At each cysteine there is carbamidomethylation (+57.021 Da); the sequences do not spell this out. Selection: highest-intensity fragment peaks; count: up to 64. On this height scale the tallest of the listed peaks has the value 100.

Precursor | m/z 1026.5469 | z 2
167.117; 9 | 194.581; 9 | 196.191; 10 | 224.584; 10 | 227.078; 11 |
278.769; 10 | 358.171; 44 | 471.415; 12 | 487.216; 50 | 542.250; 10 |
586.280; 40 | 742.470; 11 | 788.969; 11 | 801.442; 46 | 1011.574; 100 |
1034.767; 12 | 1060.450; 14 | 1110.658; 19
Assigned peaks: 801.442 y7, 1011.574 y9 +PL, 1110.658 y10 +V, 358.171 b3 +[Carbamyl]-SNL, 487.216 b4 +E, 586.280 b5 +V, 227.078 b2-H2O, 542.250 internal PSVEE
Best candidate: [Carbamyl]-SNLEVEQVVPLPSVEELK
Match probability: 0.40
Lower-ranked matches: something unlisted, 0.60

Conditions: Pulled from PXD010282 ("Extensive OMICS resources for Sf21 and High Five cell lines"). Species listed for the study: Spodoptera frugiperda and Trichoplusia ni. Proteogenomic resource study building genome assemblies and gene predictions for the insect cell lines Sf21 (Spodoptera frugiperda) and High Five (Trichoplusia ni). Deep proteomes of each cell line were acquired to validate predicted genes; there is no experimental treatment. Sample details: strain: High Five; material: cells; extract: tryptic peptides, high pH reversed-phase prefractionated; method: MaxQuant Andromeda peak list, HCD FTMS. Proteins were digested with trypsin. Fragment m/z values are singly charged equivalents where a charge could be assigned, and as recorded otherwise.